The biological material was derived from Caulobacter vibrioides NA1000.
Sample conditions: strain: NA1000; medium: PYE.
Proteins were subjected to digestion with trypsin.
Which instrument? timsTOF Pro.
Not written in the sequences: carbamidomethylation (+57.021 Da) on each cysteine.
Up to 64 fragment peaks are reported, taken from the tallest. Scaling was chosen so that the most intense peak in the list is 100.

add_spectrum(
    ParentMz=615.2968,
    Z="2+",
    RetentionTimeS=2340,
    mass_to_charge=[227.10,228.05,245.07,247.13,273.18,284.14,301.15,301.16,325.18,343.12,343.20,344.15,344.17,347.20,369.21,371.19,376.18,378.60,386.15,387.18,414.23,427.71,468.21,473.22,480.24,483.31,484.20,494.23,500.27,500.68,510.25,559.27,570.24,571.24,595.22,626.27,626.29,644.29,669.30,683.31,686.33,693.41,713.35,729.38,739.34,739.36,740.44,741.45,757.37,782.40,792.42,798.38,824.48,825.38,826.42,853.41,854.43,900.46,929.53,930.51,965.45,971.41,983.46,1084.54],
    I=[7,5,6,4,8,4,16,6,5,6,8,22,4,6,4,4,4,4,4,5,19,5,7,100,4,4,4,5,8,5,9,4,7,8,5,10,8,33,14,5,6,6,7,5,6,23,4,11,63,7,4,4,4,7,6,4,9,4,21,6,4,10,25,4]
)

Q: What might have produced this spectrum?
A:
- SAAALDDLPEVE, confident, 99%

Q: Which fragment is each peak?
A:
y4 473.22
b8 757.37
b7 644.29
b10 983.46
b8-H2O 739.36
int LDD 344.15
b5 414.23
b4 301.15
b7-H2O 626.27
b9 854.43
int PE 227.10
a8 729.38
y3 376.18
int AALD 371.19
y2 247.13
b10-H2O 965.45

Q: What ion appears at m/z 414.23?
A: The signal at m/z 414.23 is annotated b5: the first 5 residues (SAAAL), charge 1+.